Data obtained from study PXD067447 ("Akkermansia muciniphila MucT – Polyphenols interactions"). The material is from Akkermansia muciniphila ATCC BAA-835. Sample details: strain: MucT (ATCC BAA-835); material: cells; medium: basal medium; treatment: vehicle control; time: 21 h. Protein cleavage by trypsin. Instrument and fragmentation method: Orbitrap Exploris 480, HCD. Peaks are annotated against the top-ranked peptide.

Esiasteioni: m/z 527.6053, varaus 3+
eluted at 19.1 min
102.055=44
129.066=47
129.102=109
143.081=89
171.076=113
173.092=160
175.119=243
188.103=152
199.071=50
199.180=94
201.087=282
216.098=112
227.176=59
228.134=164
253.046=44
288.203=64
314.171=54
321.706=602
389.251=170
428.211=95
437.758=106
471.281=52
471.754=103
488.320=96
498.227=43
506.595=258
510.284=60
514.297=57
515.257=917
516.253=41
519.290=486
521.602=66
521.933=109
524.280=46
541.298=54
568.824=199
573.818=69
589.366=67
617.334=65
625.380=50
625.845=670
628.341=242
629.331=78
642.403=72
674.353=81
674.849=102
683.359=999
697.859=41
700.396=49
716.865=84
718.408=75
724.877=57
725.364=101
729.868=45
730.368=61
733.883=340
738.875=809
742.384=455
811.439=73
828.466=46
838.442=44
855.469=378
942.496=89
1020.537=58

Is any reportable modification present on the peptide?
None.

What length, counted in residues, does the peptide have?
It has 13 residues.

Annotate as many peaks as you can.
683.359 -> y11^2, 625.845 -> y10^2, 519.290 -> y8^2, 733.883 -> y12^2, 175.119 -> y1, 568.824 -> y9^2, 389.251 -> y3, 188.103 -> a2, 216.098 -> b2, 521.933 -> parent-17^3, 437.758 -> y7^2, 674.849 -> y11-17^2, 725.364 -> y12-17^2, 488.320 -> y4, 674.353 -> y11-18^2, 718.408 -> y6, 589.366 -> y5, 521.602 -> parent-18^3, 617.334 -> y10-17^2, 510.284 -> y8-18^2, 1020.537 -> y8-17, 724.877 -> y12-18^2, 199.071 -> b2-17, 700.396 -> y6-18, 102.055 -> immonium E

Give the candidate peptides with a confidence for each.
1) NTDNVYRETVLTR [99%]
Probably mixed in: AELNLPQDR [z=2] - 201.087 -> b2, 314.171 -> b3, 428.211 -> b4, 515.257 -> y4, 541.298 -> b5, 628.341 -> y5, 742.384 -> y6, 855.469 -> y7